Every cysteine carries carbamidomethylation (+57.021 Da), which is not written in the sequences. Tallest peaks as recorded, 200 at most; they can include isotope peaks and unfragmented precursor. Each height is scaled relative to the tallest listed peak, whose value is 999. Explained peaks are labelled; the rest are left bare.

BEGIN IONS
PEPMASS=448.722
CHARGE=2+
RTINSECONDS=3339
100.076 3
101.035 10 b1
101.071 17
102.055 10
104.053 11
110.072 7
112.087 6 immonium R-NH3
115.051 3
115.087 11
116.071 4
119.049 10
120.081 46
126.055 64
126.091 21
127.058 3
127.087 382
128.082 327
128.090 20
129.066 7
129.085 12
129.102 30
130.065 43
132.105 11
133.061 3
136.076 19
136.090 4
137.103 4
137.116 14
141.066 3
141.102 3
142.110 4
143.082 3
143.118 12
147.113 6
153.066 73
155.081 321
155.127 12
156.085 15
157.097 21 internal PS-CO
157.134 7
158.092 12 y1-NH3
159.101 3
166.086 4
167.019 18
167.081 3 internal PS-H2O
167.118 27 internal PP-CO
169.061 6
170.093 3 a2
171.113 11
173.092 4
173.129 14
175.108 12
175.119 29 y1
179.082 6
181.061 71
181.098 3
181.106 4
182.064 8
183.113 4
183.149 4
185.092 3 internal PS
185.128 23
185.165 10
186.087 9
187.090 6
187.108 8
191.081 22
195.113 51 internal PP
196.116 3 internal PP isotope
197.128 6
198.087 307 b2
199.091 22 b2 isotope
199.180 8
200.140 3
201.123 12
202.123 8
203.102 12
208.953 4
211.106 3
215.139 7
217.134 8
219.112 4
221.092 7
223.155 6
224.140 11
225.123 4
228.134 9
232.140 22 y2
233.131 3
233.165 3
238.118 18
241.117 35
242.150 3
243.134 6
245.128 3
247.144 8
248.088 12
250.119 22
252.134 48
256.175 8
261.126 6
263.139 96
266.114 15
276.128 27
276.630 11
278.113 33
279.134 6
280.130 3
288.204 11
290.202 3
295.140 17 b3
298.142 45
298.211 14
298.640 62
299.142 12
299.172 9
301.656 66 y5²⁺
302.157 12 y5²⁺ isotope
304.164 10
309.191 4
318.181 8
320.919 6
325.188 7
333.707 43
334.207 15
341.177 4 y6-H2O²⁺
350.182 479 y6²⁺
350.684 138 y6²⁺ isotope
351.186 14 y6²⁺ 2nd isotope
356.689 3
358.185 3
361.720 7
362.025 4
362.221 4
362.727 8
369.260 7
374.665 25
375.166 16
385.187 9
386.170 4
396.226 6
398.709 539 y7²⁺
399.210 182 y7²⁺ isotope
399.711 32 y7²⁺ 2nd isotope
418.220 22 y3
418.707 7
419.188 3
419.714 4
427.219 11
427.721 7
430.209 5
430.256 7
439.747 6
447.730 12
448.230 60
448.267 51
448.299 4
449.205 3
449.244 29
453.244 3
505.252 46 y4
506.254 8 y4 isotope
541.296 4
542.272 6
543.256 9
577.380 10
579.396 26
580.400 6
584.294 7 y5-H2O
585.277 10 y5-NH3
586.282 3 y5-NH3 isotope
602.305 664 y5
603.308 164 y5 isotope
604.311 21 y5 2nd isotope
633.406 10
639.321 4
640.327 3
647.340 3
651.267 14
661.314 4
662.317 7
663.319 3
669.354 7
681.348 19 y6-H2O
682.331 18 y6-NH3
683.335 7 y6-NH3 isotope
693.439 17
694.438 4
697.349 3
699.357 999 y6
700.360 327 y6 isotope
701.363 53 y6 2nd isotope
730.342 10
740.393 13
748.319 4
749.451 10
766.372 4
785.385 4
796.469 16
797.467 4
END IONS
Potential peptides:
- [+43.0058]-GPPPSWGR: confident
Calculated monoisotopic mass: 895.4301 Da
Observed mass: 895.429 Da
Order not fixed by the main ion series: none

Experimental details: Organism: Homo sapiens. The protease used was trypsin. The experiment used HCD for fragmentation.